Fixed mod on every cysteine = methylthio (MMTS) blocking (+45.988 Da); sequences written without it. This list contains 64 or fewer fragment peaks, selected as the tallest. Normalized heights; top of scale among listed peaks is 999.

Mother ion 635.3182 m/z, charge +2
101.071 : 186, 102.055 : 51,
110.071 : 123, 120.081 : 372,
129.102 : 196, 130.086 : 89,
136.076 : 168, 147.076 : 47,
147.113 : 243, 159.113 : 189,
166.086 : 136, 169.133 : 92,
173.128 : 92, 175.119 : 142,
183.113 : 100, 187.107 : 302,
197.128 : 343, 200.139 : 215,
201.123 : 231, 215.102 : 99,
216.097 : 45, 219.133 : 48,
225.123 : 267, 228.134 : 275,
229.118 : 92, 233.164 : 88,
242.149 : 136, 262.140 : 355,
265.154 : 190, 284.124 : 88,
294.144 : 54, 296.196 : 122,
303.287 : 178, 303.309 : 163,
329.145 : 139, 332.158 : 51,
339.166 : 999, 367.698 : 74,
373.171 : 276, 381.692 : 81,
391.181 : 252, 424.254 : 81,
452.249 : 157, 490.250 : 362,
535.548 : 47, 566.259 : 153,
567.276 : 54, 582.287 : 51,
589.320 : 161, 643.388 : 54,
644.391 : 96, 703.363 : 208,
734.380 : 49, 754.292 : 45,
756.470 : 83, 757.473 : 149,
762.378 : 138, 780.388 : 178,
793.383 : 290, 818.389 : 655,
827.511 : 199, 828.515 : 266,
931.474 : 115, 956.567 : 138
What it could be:
* (pyro)-QLNLDNVVEDK (0.99)
Mods: cyclisation to pyroglutamate on the N-terminus | Formula: C54H88N14O21 | Error: -2.4 ppm | Intensity explained: 57% | Backbone bonds with an ion: 9 of 10 | Precursor neutral mass: 1268.622 Da | Order taken from the database: Q1-L2
Peak identities: 101.071 [imm. Q], 102.055 [imm. E], 129.102 [y(1)-H2O], 130.086 [y(1)-NH3], 147.113 [y(1)], 197.128 [a(2)], 200.139 [int(LN-CO)], 201.123 [int(LD-CO)], 225.123 [b(2)], 228.134 [int(LN)], 229.118 [int(LD)], 262.140 [y(2)], 329.145 [int(DNV)], 339.166 [b(3)], 373.171 [y(3)-H2O], 391.181 [y(3)], 424.254 [a(4)], 452.249 [b(4)], 490.250 [y(4)], 567.276 [b(5)], 589.320 [y(5)], 703.363 [y(6)], 762.378 [b(7)-H2O], 780.388 [b(7)], 818.389 [y(7)], 931.474 [y(8)]

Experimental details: This one is from Mus musculus. Conditions of this sample: strain: TSGFP trophoblast stem cell line; material: trophoblast stem cells; genotype: Tbl1x-3xFlag overexpression; treatment: PD0325901; dose: 3 µM; extract: anti-FLAG co-immunoprecipitation of nuclear extract, on-bead digest; method: Q Exactive HF. Protease used: trypsin. Fragmented using HCD.